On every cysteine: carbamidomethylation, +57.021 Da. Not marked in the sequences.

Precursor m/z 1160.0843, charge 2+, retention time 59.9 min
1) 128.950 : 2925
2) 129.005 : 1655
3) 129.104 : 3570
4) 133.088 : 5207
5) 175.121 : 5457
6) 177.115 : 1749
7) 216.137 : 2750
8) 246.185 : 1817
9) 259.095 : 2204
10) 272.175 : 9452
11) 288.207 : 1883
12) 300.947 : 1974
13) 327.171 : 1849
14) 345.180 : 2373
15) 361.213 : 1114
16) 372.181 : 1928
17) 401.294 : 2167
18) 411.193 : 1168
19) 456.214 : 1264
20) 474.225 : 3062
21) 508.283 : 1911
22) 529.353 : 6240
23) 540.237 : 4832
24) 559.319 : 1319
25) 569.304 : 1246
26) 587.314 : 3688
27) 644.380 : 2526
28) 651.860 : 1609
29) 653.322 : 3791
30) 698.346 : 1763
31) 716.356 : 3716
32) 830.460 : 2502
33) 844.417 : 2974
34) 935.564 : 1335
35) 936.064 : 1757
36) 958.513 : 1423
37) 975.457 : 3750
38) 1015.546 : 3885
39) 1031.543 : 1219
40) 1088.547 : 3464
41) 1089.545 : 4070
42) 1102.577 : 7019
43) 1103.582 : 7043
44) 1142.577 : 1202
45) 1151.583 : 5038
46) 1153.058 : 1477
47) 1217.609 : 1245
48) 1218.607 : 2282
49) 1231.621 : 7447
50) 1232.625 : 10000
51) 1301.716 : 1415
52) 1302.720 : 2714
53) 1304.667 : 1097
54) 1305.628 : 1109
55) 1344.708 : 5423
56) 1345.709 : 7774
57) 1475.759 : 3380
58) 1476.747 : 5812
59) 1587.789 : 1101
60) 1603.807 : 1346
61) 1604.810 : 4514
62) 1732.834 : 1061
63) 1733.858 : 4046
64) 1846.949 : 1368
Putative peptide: SKEELEQMIESGQWDQLLR, near certain
Molecular formula: C99H159N27O35S
Theoretical neutral mass: 2318.1213 Da
Error: +14.1 ppm
Share of listed intensity explained: 58%
Bond coverage: 16 of 18
Protein's organism: Carnobacterium divergens
Stretches of unproven order: S1-K2, G12-Q13
Fragment ions: 175.121 y(1), 216.137 b(2), 259.095 int EE, 288.207 y(2), 327.171 b(3)-H2O, 345.180 b(3), 372.181 int EEL, 401.294 y(3), 456.214 b(4)-H2O, 474.225 b(4), 529.353 y(4), 559.319 a(5), 569.304 b(5)-H2O, 587.314 b(5), 644.380 y(5), 698.346 b(6)-H2O, 716.356 b(6), 830.460 y(6), 844.417 b(7), 975.457 b(8), 1015.546 y(8), 1088.547 b(9), 1089.545 b(9) iso1, 1102.577 y(9), 1103.582 y(9) iso1, 1231.621 y(10), 1232.625 y(10) iso1, 1344.708 y(11), 1345.709 y(11) iso1, 1475.759 y(12), 1603.807 y(13)

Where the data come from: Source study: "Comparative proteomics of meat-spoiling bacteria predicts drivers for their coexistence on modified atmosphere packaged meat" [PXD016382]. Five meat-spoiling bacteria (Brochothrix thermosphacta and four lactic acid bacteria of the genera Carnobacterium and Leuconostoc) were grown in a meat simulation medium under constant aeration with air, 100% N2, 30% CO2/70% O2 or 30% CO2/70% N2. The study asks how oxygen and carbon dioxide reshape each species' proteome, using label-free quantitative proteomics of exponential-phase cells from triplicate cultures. The enzyme used for digestion was trypsin. Fragmentation by HCD; spectra measured on Q Exactive HF-X.